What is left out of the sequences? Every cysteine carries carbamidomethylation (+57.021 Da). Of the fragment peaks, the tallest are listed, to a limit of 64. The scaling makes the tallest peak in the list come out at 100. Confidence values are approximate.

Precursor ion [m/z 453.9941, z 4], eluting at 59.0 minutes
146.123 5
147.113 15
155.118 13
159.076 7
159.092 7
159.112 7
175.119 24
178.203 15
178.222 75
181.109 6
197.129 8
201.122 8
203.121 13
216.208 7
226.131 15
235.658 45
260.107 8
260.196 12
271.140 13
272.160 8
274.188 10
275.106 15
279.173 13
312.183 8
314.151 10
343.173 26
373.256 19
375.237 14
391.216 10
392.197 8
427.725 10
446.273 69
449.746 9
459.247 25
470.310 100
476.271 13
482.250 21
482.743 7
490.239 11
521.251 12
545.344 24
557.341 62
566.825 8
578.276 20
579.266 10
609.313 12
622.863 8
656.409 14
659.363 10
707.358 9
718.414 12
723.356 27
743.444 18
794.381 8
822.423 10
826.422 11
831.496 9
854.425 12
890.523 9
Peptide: FGK(+114.04)THPVCNLVASLR (firm)
PTMs: a diglycine remnant of ubiquitin on K3
Formula: C79H129N25O22S
Calculated monoisotopic mass: 1811.9465 Da
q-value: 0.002
Protein match: Ubiquitin conjugation factor E4 B (UBE4B, O95155)
Protein positions: 556-570
Species: Homo sapiens
Precursor neutral mass: 1811.947 Da
Annotated peaks: 175.119 (y1+) | 343.173 (b5++) | 375.237 (y3+) | 446.273 (y4+) | 449.746 (p-NH3++++) | 521.251 (b8++) | 545.344 (y5+) | 578.276 (b9++)

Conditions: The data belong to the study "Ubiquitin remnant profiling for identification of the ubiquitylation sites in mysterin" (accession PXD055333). This sample is of Homo sapiens origin. enzyme=trypsin. Acquisition details: instrument Orbitrap Fusion Lumos, fragmentation HCD.